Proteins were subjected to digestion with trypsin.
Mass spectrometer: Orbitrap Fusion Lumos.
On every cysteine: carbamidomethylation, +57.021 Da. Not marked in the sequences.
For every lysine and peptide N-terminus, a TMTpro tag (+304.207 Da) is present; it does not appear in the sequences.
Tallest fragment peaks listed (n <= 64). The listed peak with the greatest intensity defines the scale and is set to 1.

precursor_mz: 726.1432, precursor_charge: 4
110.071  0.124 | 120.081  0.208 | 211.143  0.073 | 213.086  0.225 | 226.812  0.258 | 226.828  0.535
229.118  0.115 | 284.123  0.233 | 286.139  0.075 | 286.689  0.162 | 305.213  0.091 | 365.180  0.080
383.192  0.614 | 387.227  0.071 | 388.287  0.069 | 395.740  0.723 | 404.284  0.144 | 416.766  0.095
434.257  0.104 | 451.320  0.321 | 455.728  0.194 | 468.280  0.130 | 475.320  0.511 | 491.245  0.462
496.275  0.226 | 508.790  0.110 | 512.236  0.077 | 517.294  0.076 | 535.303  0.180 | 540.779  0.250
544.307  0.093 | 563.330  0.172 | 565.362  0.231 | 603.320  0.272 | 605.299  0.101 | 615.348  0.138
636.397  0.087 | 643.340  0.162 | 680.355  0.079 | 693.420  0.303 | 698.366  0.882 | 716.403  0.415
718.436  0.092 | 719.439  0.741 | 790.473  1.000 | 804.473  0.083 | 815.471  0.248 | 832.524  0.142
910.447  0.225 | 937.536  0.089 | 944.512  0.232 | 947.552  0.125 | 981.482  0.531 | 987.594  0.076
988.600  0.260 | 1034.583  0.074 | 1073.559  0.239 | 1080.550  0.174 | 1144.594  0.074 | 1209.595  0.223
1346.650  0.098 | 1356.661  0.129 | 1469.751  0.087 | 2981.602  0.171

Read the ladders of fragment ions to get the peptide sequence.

In neutral form, the 4+ precursor at m/z 726.1432 has a mass of 2900.544 Da.

Start at 19.018 (water plus a proton) and follow the y series from the C-terminus:
y1 451.320: +432.302 = K(+304.21)
y2 565.362: +114.042 = N
y3 636.397: +71.035 = A
y4 693.420: +57.023 = G
y5 790.473: +97.053 = P
y6 937.536: +147.063 = F
Difference between MH+ and the last y ion: 1964.01 = residues left unassigned

From the N-terminus, the b series, with one proton (1.007) as its origin:
b1 434.257: +433.250 = E with the terminal +304.21
b2 535.303: +101.046 = T
b3 698.366: +163.063 = Y
b5 910.447: +212.081 = a gap, perhaps D + P
b6 981.482: +71.035 = A
b7 1080.550: +99.068 = V
b8 1209.595: +129.045 = E
b9 1356.661: +147.066 = F
b10 1469.751: +113.090 = L/I

Between the cleavages of b 1469.751 and y 937.536, by the precursor mass: 495.27 = residues left unassigned

From these steps alone: ETY[gap 212.081]AVEFL[gap 495.27]FPGANK. Any L could be I.

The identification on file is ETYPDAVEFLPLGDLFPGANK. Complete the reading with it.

212.081 Da is PD, whose residues add up to 212.080.
495.27 Da is PLGDL, whose residues add up to 495.269.
Peptide mass: 2900.546 Da (calculated).

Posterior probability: 99%
Annotated peaks: y_1 451.320, y_2 565.362, y_3 636.397, y_4 693.420, y_5 790.473, y_5^2+ 395.740, y_6 937.536, b_1 434.257, b_2 535.303, b_3 698.366, b_5 910.447, b_6 981.482, b_7 1080.550, b_8 1209.595, b_9 1356.661, b_10 1469.751, y_5-NH3^2+ 387.227, b_2-H2O 517.294, b_3-H2O 680.355, LP internal 211.143, PD internal 213.086, VE internal 229.118, PDA internal 284.123, DAV internal 286.139, PDAV internal 383.192, PLGDL internal 496.275, PDAVE internal 512.236, PLGDLF internal 643.340, imm F 120.081, tag ion 305.213
Further peaks fit a co-eluting peptide: VAPFLDSAEEVINNISR/3 at m/z 726.73, with b_2 475.320, y_5 603.320, y_6 716.403, b_4 719.439, y_7 815.471, b_5 832.524, y_8 944.512, b_6 947.552, b_7 1034.583, y_9 1073.559, y_10 1144.594, y_12 1346.650